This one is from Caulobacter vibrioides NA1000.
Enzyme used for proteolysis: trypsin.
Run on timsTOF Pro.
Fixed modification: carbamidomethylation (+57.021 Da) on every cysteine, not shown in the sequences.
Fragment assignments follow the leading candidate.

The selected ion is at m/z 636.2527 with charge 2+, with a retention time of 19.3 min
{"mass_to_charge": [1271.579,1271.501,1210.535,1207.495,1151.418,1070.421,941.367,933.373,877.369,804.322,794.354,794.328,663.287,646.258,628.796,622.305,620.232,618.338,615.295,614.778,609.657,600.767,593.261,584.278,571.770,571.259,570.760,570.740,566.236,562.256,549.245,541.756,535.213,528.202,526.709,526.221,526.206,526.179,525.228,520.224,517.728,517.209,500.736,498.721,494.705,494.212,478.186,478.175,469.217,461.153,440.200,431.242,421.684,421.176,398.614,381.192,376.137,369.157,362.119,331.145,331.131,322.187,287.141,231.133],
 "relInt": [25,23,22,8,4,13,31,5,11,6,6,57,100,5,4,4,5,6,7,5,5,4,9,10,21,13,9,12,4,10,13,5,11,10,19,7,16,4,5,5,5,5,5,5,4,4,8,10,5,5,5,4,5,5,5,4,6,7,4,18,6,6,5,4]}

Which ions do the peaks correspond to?
549.245 y5, 663.287 y7 +GG, 794.328 y8 +M, 941.367 y9 +M[Oxidation], 535.213 y10^2 +Q, 570.740 y11^2 +A, 331.145 b3 +MAQ, 478.175 b4 +M[Oxidation], 646.258 y7-NH3, 877.369 y9-CH4SO, 526.206 y10-H2O^2, 526.709 y10-NH3^2, 461.153 b4-NH3, 1271.501 prec

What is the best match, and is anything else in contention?
MAQM[Oxidation]MGGGDMAR - very high, 99%

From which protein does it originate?
Signal recognition particle protein (srp, A0A0H3CCF4), residues 442 to 453.

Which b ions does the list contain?
b3 and b4.

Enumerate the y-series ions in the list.
y5, y7, y8, y9, y10 and y11.